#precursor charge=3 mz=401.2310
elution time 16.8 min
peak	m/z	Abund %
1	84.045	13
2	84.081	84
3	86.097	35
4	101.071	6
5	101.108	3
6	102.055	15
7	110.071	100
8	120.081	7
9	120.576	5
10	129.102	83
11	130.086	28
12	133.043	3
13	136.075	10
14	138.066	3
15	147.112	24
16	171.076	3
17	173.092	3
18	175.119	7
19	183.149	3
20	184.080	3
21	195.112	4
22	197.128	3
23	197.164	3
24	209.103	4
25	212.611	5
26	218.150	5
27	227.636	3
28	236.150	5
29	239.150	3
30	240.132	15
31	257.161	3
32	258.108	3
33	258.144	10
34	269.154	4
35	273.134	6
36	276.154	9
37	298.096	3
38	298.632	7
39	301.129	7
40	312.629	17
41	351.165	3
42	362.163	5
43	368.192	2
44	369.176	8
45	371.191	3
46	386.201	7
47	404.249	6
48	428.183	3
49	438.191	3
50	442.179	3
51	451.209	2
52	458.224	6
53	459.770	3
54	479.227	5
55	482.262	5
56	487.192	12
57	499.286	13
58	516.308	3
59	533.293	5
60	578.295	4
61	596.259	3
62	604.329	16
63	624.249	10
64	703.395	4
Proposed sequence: KQEIVAEKEK - confident, 99%
Mods: none; Formula: C52H92N14O18; Mass error: -0.2 ppm; Cleavages seen: 8 of 9; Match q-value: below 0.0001; From protein: Coronin-1C (CORO1C, Q9ULV4); Species: Homo sapiens; Precursor neutral mass: 1200.671 Da; Residues whose order the peaks leave open: K1-Q2
Peak labels:
147.11 → y1
276.15 → y2
404.25 → y3
533.29 → y4
604.33 → y5
703.40 → y6
257.16 → b2
386.20 → b3
499.29 → b4
129.10 → y1-H2O
130.09 → y1-NH3
258.14 → y2-H2O
239.15 → b2-H2O
240.13 → b2-NH3
120.08 → b2-H2O++
368.19 → b3-H2O
369.18 → b3-NH3
482.26 → b4-NH3
101.11 → a1
371.19 → internal QEI
458.22 → internal AEKE
84.05 → imm E-H2O
84.08 → imm K-NH3
86.10 → imm L/I
101.07 → imm Q
102.06 → imm E
Further peaks fit a co-eluting peptide: HYGEHVC(cam)TAK, charge 3, m/z 401.18; its peaks: y2 218.15, b2 301.13, y4 479.23, b4 487.19, y5 578.30, b5 624.25

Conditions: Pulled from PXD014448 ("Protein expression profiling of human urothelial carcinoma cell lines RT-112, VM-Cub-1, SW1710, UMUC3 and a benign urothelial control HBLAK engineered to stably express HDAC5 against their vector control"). Sampled organism(s): Homo sapiens. Experimental condition: strain: UM-UC-3; material: cultured cells; genotype: empty vector control; health: urothelial carcinoma; medium: DMEM GlutaMAX with 10% fetal calf serum. Peptides were generated by digestion with trypsin. The mass spectrometer used was Q Exactive, with HCD as the fragmentation method.